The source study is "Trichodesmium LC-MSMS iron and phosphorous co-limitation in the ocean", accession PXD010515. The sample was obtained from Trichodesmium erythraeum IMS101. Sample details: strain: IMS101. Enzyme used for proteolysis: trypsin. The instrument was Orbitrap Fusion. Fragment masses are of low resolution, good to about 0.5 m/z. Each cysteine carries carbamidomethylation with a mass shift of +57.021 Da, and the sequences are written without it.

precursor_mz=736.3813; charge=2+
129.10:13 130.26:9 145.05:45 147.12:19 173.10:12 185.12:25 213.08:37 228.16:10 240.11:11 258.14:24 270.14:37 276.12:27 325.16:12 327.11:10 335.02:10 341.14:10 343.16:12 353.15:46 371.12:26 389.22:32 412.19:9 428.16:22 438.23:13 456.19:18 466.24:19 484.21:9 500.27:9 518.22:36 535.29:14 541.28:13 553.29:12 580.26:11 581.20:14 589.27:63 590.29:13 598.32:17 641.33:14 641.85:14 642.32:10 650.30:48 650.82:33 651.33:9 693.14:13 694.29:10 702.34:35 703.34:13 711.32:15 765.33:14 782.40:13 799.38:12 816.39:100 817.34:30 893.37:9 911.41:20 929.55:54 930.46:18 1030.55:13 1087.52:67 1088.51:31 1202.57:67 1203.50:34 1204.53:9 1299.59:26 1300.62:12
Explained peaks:
mz,ion
129.10,y1-H2O
145.05,a2
147.12,y1
173.10,b2
258.14,y2-H2O
270.14,b3
276.12,y2
389.22,y3
500.27,y4-H2O
518.22,y4
589.27,y5
590.29,y5+i
650.30,y12(2+)
702.34,y6
703.34,y6+i
799.38,y7-NH3
816.39,y7
817.34,y7+i
929.55,y8
930.46,y8+i
1030.55,y9
1087.52,y10
1088.51,y10+i
1202.57,y11
1203.50,y11+i
1299.59,y12
1300.62,y12+i
Proposed peptide: TAPDGTINLAEIEK [0.90]
Modifications: none; Molecular formula: C63H106N16O24; Theoretical neutral mass: 1470.7566 Da; Precursor error: -5.8 ppm; Explained intensity: 61%; Backbone bonds with an ion: 12 of 13; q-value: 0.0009; Organism: Trichodesmium erythraeum; Measured neutral mass: 1470.748 Da; Residues the ladder does not order: T1-A2